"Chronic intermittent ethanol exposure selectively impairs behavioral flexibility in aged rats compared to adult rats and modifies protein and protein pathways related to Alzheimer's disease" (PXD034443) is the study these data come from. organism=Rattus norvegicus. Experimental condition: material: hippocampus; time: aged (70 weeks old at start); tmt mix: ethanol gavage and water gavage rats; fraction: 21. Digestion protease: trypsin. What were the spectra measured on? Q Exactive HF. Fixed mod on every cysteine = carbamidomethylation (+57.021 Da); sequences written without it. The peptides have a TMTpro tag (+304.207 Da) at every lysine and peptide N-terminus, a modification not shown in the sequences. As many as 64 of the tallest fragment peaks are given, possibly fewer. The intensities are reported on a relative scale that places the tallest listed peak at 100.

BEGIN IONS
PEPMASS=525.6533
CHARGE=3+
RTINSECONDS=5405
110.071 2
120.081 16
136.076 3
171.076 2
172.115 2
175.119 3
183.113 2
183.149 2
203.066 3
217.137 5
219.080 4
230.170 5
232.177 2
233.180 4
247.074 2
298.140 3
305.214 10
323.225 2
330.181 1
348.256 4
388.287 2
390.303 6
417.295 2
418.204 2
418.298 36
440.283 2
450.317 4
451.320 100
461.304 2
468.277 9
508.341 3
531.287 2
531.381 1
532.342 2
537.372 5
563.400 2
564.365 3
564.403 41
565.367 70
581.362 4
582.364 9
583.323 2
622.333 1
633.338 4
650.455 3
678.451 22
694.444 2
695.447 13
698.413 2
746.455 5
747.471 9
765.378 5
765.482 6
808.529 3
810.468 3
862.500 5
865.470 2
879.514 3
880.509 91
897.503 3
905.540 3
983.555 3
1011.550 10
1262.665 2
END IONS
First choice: LFLSDMIK
Estimated probability: 0.99
Modifications: only the fixed ones | Precursor mass error: -1.1 ppm | Matched intensity: 79% | Bonds covered: 7 of 7 | Order not fixed by the main ion series: none
Annotated peaks: y1 451.320; y2 564.403; y3 695.447; y4 810.468; y5 897.503; b1 418.298; b2 565.367; b3 678.451; b4 765.482; b5 880.509; b6 1011.550; b4-18 747.471; b5-18 862.500; a1 390.303; a2 537.372; a3 650.455; a6 983.555; internal SD 203.066; internal DM-28 219.080; internal DM 247.074; Imm-F 120.081; intact tag 305.214